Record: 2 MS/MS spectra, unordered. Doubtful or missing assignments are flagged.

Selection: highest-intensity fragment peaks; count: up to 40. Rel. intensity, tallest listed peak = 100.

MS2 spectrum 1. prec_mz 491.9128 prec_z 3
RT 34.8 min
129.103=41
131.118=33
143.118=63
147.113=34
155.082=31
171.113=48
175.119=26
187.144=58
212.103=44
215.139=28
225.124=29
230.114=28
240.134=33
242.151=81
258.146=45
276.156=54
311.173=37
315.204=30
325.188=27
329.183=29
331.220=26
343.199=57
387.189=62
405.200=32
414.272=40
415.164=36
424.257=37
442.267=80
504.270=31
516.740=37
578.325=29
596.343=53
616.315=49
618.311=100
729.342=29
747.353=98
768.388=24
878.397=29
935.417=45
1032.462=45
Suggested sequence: VASALPGMENVQ(deam)EK
Match confidence: very high
Could also be: n/a
Bond coverage: 12 of 13
Observed mass: 1472.717 Da
Annotated peaks: 147.113 (y1+), 276.156 (y2+), 405.200 (y3+), 504.270 (y4+), 618.311 (y5+), 747.353 (y6+), 878.397 (y7+), 935.417 (y8+), 1032.462 (y9+), 516.740 (y9++), 171.113 (b2+), 258.146 (b3+), 329.183 (b4+), 442.267 (b5+), 596.343 (b7+), 129.103 (y1-H2O+), 387.189 (y3-H2O+), 729.342 (y6-H2O+), 240.134 (b3-H2O+), 311.173 (b4-H2O+), 424.257 (b5-H2O+), 143.118 (a2+), 414.272 (a5+), 155.082 (PG internal), 212.103 (ASA-H2O internal), 230.114 (ASA internal), 343.199 (ASAL internal), 415.164 (PGME internal)

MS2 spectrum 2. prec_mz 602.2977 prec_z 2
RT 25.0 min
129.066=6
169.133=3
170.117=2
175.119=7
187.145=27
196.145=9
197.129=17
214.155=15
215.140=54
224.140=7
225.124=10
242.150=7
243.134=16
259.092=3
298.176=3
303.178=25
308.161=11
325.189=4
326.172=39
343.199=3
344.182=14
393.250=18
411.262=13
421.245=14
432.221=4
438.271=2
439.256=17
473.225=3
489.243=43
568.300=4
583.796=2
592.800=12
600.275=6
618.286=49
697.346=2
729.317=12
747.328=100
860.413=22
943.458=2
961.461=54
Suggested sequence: QITIEEGEQR selected as M+1
Match confidence: low
Could also be: Q(deam)ITIEEGEQR [low]
Deamidation and a 13C precursor both add about 1 Da.
Observed mass: 1202.581 Da (M+1 peak)
Annotated peaks under the best match: 175.119 (y1+), 303.178 (y2+), 432.221 (y3+), 489.243 (y4+), 618.286 (y5+), 747.328 (y6+), 860.413 (y7+), 961.461 (y8+), 242.150 (b2+), 343.199 (b3+), 600.275 (y5-H2O+), 729.317 (y6-H2O+), 943.458 (y8-H2O+), 224.140 (b2-H2O+), 225.124 (b2-NH3+), 325.189 (b3-H2O+), 326.172 (b3-NH3+), 438.271 (b4-H2O+), 439.256 (b4-NH3+), 568.300 (b5-NH3+), 697.346 (b6-NH3+), 214.155 (a2+), 592.800 (p-H2O++), 187.145 (IT-CO internal), 197.129 (IT-H2O internal), 215.140 (IT internal), 243.134 (IE internal), 259.092 (EE internal), 344.182 (TIE internal), 473.225 (TIEE internal)

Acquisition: Organism of origin: Homo sapiens. The sample was digested using trypsin. Fragmentation type: HCD.